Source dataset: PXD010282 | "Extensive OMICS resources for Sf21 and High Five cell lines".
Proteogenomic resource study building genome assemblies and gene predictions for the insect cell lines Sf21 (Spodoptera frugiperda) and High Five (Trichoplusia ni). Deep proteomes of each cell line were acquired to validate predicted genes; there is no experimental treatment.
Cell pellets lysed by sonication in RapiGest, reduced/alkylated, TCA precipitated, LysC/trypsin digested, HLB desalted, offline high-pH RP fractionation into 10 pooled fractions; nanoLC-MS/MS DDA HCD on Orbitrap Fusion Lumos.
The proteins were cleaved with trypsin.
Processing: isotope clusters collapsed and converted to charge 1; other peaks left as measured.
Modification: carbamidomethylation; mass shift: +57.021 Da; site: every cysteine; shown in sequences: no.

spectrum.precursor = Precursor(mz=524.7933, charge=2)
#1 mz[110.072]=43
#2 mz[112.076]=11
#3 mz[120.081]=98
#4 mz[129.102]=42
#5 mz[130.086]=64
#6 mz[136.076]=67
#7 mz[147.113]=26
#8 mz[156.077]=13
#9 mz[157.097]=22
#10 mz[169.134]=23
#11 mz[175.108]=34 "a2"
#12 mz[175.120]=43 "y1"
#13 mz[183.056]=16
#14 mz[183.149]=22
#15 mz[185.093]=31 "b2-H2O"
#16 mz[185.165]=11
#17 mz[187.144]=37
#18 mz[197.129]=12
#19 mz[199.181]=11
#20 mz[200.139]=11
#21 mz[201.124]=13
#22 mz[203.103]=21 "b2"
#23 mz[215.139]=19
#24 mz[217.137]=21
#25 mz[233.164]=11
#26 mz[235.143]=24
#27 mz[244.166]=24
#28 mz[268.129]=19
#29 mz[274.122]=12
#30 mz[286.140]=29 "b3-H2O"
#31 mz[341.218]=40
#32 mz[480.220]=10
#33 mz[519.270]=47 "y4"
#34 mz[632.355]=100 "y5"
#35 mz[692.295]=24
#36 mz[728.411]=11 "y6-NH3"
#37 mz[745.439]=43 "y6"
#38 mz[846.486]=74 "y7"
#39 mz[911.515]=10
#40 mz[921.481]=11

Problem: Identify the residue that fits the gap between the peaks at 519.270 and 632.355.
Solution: The separation is 113.085, consistent with leucine or isoleucine (L/I) at residue mass 113.084.

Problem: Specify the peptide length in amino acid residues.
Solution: Peptide length = 9 residues.

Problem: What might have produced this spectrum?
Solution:
1) TTTILCLAR (99%)